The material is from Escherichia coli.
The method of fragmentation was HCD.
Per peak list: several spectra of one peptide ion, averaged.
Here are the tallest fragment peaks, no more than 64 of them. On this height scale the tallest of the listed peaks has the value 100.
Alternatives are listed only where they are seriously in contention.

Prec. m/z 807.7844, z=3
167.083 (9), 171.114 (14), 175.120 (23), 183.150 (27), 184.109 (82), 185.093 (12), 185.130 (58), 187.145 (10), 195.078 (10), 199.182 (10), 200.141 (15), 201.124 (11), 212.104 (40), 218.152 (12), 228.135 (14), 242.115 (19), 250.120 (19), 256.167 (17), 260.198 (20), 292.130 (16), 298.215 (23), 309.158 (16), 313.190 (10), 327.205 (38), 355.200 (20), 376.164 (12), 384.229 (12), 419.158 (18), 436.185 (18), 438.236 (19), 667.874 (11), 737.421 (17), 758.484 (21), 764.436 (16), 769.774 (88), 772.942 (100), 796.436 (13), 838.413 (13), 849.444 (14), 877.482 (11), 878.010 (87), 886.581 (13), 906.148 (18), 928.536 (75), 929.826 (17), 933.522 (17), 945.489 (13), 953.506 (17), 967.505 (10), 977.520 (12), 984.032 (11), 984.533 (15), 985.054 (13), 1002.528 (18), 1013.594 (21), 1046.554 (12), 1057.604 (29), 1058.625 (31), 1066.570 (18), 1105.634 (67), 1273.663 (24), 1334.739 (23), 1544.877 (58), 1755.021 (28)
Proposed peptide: NPPSGITPLPLFEGDKAALTAALK
Est. probability: 99%
Modified residues: none | Elemental formula: C111H181N27O33
Peaks accounted for:
int(PS-H2O) 167.083
int(GI) 171.114
a2 184.109
int(PS) 185.093
int(AL) 185.130
b2-NH3 195.078
int(KA) 200.141
b2 212.104
int(PSG) 242.115
int(AAL) 256.167
y2 260.198
b3-NH3 292.130
b3 309.158
int(PSGI) 355.200
b5-NH3 436.185
y13++ 667.874
y22+++ 737.421
y8 758.484
y15-NH3++ 764.436
y23+++ 769.774
y15++ 772.942
b9 877.482
y17++ 878.010
y9 886.581
y18++ 928.536
y20++ 1013.594
y11 1058.625
y22++ 1105.634
y13 1334.739
y15 1544.877
y17 1755.021